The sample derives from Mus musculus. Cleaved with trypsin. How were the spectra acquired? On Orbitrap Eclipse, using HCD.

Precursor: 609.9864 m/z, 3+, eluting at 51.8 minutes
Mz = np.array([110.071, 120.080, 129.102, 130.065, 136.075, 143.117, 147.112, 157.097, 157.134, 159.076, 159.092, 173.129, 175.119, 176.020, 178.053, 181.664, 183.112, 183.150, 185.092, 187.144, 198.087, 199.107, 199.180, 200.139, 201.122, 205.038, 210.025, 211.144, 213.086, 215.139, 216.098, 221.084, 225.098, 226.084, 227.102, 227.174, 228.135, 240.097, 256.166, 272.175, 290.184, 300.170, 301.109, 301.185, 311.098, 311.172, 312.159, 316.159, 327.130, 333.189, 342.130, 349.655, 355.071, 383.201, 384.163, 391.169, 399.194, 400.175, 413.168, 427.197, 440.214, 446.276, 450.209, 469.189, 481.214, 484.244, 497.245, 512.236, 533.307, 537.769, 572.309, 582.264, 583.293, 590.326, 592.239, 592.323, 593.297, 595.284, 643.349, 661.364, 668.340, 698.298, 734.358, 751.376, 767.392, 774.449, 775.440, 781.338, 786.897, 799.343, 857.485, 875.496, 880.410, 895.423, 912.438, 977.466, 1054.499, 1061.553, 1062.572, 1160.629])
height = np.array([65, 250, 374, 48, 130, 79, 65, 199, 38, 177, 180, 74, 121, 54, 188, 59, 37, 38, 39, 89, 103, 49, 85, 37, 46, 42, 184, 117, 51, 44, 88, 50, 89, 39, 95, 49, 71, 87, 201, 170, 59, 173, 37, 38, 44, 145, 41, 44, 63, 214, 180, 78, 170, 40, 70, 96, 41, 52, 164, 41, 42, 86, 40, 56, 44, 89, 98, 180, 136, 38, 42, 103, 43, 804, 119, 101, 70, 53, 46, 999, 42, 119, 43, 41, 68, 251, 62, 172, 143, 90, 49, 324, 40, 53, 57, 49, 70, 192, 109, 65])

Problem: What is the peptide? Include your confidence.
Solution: GVVPEDAVE(+57.02)TLAGSLGTR (fairly high, 90%)

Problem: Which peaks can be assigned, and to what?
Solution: 661.364 (y7), 590.326 (y6), 129.102 (a2), 875.496 (y9), 774.449 (y8), 333.189 (y3), 256.166 (b3), 157.097 (b2), 1061.553 (y10), 512.236 (int PEDAV), 342.130 (int PED), 159.076 (int GT), 413.168 (int PEDA), 786.897 (y15(2+)), 533.307 (y5), 175.119 (y1), 698.298 (int PEDAVE(+57.02)), 198.087 (int AGS-18), 227.102 (int PE), 187.144 (int TL-28), 216.098 (int AGS), 446.276 (y4), 173.129 (int SL-28), 1054.499 (b10), 767.392 (b8), 1160.629 (y11), 857.485 (y9-18), 199.107 (int PE-28), 643.349 (y7-18), 201.122 (int SL), 215.139 (int TL), 316.159 (y3-17), 572.309 (y6-18), 183.112 (int SL-18)

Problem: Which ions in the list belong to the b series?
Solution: b2, b3, b8 and b10.

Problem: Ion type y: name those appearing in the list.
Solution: y1, y3, y4, y5, y6, y7, y8, y9, y10, y11 and y15.